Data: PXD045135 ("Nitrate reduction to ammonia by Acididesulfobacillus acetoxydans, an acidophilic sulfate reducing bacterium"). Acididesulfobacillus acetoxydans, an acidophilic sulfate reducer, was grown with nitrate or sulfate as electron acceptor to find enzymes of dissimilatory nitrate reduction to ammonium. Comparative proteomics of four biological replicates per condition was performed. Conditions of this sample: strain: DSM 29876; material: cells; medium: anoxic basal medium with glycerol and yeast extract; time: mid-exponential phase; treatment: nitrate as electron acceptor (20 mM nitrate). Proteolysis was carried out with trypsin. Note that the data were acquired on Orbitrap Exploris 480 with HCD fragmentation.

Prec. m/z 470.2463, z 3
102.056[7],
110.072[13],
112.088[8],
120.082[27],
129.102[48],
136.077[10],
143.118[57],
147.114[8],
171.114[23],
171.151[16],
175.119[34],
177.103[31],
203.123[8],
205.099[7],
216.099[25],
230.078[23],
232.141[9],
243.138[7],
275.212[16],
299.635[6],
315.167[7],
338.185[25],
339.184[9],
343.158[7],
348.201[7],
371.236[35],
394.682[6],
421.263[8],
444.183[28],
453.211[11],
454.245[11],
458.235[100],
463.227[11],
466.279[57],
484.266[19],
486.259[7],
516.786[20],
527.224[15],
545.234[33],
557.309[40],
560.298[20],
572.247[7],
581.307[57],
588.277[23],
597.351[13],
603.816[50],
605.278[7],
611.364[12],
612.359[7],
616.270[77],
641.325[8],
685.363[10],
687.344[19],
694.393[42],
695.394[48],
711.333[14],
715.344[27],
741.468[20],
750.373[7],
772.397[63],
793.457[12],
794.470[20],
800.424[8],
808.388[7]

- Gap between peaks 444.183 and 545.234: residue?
  The separation is 101.051, consistent with threonine (T) at residue mass 101.048.

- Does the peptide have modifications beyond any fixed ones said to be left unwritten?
  No, there is none to report.

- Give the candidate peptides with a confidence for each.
  RDGDTAVIDYRK
ID confidence: very strong, 99%
Other candidates: none found

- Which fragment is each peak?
  y1 = 147.114, y3 = 466.279, y4 = 581.307, y5 = 694.393, y6 = 793.457, b4 = 444.183, b5 = 545.234, b6 = 616.270, b7 = 715.344, y1-H2O = 129.102, y5-NH3++ = 339.184, y10-H2O++ = 560.298, b5-H2O = 527.224, b6-H2O++ = 299.635, b9-H2O++ = 463.227, a6 = 588.277, a7 = 687.344, immonium R-NH3 = 112.088, immonium Y = 136.077

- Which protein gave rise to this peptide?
  Glutamate--tRNA ligase (gltX, A0A8S0W6P9), residues 254 to 265.

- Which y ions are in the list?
  y1, y3, y4, y5 and y6.